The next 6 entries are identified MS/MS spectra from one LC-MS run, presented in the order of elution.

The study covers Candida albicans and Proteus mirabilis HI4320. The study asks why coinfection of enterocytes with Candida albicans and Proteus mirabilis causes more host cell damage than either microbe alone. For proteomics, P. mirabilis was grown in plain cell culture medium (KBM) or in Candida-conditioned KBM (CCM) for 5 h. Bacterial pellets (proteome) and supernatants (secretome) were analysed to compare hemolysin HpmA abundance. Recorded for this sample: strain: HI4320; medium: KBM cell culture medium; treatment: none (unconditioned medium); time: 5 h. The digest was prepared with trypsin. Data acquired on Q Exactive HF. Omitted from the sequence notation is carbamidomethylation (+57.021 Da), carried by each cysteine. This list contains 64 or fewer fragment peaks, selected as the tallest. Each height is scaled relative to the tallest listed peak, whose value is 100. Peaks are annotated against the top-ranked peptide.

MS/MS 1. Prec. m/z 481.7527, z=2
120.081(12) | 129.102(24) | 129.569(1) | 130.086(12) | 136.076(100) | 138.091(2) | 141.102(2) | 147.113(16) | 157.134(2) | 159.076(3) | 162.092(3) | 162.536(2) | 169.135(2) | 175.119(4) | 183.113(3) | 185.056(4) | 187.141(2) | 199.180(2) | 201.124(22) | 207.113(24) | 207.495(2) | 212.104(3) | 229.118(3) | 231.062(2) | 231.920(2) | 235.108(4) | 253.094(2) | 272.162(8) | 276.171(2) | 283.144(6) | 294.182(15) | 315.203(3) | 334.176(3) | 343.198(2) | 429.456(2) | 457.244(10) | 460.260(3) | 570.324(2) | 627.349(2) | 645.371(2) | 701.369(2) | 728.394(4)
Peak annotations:
imm(Y): 136.076
a2: 207.113
y1-H2O: 129.102
y1: 147.113
y2: 294.182
imm(F): 120.081
y1-NH3: 130.086
y3: 457.244
TGI internal: 272.162
b2: 235.108
y6: 728.394
GIY internal: 334.176
TG internal: 159.076
ATGI internal: 343.198
y5: 627.349
y4: 570.324
y2-H2O: 276.171
Plausible peptides:
* YATGIYFK, probability 0.99
Source protein: Type IV secretion system protein (pilX11, B1VJ56)
Protein's organism: Proteus mirabilis
Precursor neutral mass: 961.491 Da

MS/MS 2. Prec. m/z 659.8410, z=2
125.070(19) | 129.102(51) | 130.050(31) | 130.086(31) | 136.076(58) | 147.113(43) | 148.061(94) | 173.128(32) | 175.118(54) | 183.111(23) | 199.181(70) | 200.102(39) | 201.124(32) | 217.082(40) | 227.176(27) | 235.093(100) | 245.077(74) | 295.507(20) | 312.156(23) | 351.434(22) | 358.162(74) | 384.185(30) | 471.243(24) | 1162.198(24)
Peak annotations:
y2: 235.093
y1: 148.061
b3: 358.162
b2: 245.077
II-CO internal: 199.181
a2: 217.082
VT-CO internal: 173.128
VT internal: 201.124
y1-H2O: 130.050
II internal: 227.176
b4: 471.243
VT-H2O internal: 183.111
Plausible peptides:
* EDIIINSVTVSE, probability 0.90
Source protein: Peptidyl-prolyl cis-trans isomerase (ppiB, B4F1M7)
Protein's organism: Proteus mirabilis
Precursor neutral mass: 1317.667 Da

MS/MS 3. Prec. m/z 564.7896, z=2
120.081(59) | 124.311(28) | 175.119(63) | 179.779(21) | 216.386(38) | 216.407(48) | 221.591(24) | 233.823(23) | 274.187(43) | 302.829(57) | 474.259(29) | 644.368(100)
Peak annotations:
y6: 644.368
y1: 175.119
y2: 274.187
y4: 474.259
Plausible peptides:
* [Gln->pyro-Glu]-QEIMGLAEVR, probability 0.90
Source protein: Translation initiation factor IF-2 (infB, B4F2B9)
Protein's organism: Proteus mirabilis
Precursor neutral mass: 1127.565 Da

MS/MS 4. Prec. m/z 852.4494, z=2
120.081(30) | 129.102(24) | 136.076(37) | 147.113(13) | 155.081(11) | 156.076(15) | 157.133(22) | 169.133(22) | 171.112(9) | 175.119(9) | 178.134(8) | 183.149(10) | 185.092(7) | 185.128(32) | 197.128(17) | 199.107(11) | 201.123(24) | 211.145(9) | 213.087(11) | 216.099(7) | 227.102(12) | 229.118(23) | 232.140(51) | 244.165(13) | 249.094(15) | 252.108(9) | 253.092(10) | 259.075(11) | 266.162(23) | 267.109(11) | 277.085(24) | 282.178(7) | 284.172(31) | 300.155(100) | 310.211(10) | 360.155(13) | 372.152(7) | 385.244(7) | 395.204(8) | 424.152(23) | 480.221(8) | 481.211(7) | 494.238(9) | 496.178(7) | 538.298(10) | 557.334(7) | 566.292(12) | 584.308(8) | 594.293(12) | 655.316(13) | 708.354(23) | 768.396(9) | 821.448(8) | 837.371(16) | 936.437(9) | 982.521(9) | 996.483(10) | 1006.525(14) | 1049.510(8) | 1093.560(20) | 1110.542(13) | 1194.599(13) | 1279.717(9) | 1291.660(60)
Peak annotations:
b3: 300.155
y12: 1291.660
y2: 232.140
b2: 185.128
imm(F): 120.081
y6: 708.354
a2: 157.133
y10: 1093.560
y9: 1006.525
y11: 1194.599
y1: 175.119
y4: 494.238
y7: 821.448
Plausible peptides:
* LADLPTSGQITLFDGR, probability 0.99
Source protein: DNA-directed RNA polymerase subunit beta (rpoB, B4EYU9)
Protein's organism: Proteus mirabilis
Precursor neutral mass: 1702.884 Da

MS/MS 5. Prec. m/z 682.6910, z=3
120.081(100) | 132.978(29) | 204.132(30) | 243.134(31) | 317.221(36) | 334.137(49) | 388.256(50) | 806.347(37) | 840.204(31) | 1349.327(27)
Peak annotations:
imm(F): 120.081
y4: 388.256
b3: 334.137
b8: 806.347
y3: 317.221
EL internal: 243.134
y2: 204.132
Plausible peptides:
* FADIACAGPLLSAELEALGK, probability 0.90
Source protein: Phosphoglycerate kinase (pgk, B4EUH8)
Protein's organism: Proteus mirabilis
Precursor neutral mass: 2045.051 Da

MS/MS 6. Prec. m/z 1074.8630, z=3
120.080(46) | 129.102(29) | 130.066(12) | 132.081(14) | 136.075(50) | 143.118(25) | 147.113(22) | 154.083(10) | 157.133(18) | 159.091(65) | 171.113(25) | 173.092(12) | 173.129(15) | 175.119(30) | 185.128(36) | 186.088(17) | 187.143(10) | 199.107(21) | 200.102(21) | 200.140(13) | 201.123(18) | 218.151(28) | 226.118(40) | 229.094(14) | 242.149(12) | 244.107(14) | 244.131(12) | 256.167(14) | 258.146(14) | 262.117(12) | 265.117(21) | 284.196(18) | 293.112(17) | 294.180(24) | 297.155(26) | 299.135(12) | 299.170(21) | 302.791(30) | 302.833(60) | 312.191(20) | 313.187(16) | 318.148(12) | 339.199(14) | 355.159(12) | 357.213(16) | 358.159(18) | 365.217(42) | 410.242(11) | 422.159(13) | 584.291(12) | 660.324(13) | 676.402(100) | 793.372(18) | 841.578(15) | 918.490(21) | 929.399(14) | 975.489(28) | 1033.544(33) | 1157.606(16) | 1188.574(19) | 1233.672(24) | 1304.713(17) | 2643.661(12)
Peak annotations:
y6: 676.402
imm(W): 159.091
imm(Y): 136.075
imm(F): 120.080
y3: 365.217
PQ internal: 226.118
b2: 185.128
y1-H2O: 129.102
y2: 218.151
PQA internal: 297.155
PT-CO internal: 171.113
y11: 1233.672
LPT-H2O internal: 294.180
y1: 147.113
QA internal: 200.102
TY internal: 265.117
PT internal: 199.107
ALN internal: 299.170
LPT internal: 312.191
y2-NH3: 201.123
b8: 793.372
IDE internal: 358.159
a2: 157.133
y12: 1304.713
QAL internal: 313.187
b4: 357.213
b4-H2O: 339.199
NGG internal: 229.094
b3: 256.167
GW internal: 244.107
y2-H2O: 200.140
AT internal: 173.092
AAT internal: 244.131
PQAL internal: 410.242
Plausible peptides:
* LAATYSADPQALNGGNMGWASIDELPTIFAK, probability 0.90
Source protein: Chaperone SurA (surA, B4F2I0)
Protein's organism: Proteus mirabilis
Precursor neutral mass: 3221.567 Da